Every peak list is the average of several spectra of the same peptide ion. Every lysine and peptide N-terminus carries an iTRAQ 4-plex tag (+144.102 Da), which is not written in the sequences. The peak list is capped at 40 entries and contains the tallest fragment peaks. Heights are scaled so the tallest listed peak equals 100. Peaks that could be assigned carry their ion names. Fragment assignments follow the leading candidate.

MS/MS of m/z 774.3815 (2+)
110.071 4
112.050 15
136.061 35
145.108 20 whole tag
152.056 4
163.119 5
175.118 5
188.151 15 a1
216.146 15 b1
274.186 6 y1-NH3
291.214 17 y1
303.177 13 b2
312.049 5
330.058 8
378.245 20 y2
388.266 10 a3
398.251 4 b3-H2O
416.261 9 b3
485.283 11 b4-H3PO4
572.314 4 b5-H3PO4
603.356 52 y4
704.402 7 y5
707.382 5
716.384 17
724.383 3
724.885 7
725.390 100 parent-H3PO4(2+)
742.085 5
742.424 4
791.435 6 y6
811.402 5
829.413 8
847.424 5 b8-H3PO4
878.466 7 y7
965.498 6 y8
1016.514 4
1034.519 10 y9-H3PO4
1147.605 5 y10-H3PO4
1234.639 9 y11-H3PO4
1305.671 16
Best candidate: ASLS(+79.97)SSSTPQSK, strong, 95%; else ASLSS(+79.97)SSTPQSK, very weak, 5%
The fragments leave the site open.
Mods: phosphorylation on S4 | Calculated mass: 1546.7484 Da | Bonds covered: 10 of 11 | Protein: Disabled homolog 2 (Dab2, P98078) | Protein positions: 322-333 | Taxon: Mus musculus | Order not shown by the fragments: P9-Q10

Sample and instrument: This sample is of Mus musculus origin. Spectra were acquired by HCD fragmentation.